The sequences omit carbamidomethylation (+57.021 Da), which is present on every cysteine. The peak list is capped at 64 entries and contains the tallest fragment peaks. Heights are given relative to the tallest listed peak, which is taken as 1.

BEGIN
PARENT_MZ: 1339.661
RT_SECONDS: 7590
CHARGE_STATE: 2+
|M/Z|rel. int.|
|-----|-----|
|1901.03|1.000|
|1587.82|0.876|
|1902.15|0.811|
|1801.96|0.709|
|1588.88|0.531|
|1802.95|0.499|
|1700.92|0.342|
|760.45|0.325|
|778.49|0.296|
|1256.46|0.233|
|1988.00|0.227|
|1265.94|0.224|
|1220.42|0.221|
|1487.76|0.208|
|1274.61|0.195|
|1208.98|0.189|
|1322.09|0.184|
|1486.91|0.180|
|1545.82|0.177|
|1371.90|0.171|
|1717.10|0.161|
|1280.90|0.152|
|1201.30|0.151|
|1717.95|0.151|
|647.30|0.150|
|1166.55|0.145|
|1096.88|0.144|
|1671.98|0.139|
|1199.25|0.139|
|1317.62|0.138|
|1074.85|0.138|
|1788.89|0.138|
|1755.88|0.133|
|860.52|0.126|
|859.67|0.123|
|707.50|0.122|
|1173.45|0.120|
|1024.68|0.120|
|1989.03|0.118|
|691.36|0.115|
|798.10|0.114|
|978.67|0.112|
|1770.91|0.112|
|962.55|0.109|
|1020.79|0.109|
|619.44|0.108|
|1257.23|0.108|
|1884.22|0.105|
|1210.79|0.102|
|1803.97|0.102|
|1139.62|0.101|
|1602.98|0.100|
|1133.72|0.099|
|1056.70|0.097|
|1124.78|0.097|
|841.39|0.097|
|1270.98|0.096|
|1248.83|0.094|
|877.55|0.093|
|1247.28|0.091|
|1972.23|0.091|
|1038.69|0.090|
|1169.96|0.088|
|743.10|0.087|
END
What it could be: {"STFNNTIVTITDTHGNAISWSSAGAL": "99%"}
Mods: none | Molecular formula: C116H180N32O41 | Backbone bonds with an ion: 10 of 25 | Source protein: Small ribosomal subunit protein uS11 (rpsK, P04969) | Taxon: Bacillus subtilis | Neutral mass: 2677.307 Da | Specificity: one end was not made by the enzyme
Assignments:
647.30 b6-H2O
691.36 y7
760.45 b7-H2O
778.49 y8 or b7
860.52 b8-NH3
877.55 b8
962.55 y10
978.67 b9
1133.72 y12
1371.90 y14
1486.91 y15
1487.76 y15 M+1
1545.82 b14
1587.82 y16
1588.88 y16 M+1
1602.98 b15
1700.92 y17
1770.91 b17-NH3
1801.96 y18
1802.95 y18 M+1
1901.03 y19
1902.15 y19 M+1
1988.00 b19
1989.03 b19 M+1

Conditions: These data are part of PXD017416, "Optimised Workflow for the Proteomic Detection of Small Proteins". The sample originates from Bacillus subtilis subsp. subtilis str. 168. Sample details: strain: 168 trp+; material: cells; extract: trypsin digest; method: LTQ Orbitrap Elite, CID. Peptides were produced with trypsin as the protease. Note that fragmentation was by CID. Fragment tolerance: 0.5 m/z.